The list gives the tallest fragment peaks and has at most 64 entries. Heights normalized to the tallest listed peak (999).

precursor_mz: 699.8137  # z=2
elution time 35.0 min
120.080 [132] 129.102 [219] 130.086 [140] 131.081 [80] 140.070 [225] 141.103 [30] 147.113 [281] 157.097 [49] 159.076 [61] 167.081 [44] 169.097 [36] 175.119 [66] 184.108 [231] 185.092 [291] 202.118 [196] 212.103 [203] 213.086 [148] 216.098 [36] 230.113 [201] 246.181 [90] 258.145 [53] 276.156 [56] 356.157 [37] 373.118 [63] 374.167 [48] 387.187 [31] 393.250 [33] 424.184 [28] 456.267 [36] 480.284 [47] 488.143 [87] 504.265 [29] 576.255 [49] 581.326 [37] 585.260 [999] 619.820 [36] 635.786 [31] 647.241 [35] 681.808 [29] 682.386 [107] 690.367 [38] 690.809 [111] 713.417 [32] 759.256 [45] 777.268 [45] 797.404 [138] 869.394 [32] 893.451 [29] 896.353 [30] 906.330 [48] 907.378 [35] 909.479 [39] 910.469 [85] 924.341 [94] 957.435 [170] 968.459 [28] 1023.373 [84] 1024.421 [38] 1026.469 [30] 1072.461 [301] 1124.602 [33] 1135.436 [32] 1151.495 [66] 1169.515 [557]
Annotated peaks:
- 147.113: y1+
- 246.181: y2+
- 393.250: y3+
- 480.284: y4+
- 581.326: y5+
- 797.404: y7+
- 957.435: y8+
- 1072.461: y9+
- 1169.515: y10+
- 585.260: y10++
- 635.786: y11++
- 230.113: b2+
- 129.102: y1-H2O+
- 130.086: y1-NH3+
- 1151.495: y10-H2O+
- 576.255: y10-H2O++
- 212.103: b2-H2O+
- 213.086: b2-NH3+
- 424.184: b4-H2O+
- 1135.436: b10-H2O+
- 202.118: a2+
- 690.809: precursor-H2O++
- 373.118: internal-PN(deam)C(cam)
- 488.143: internal-PN(deam)C(cam)D
- 120.080: Imm-F
Best candidate: QTPN(deam)C(cam)DTTSFVK (high)
Monoisotopic mass: 1397.6133 Da
Mass error: -0.3 ppm
Cleavages seen: 10 of 11
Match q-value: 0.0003
Species: Dicentrarchus labrax

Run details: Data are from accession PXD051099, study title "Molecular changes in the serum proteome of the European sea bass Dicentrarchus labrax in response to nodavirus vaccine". Species sampled: Dicentrarchus labrax. Sample details: material: blood serum. Peptides were produced with trypsin as the protease. The mass spectrometer was Orbitrap Exploris 480.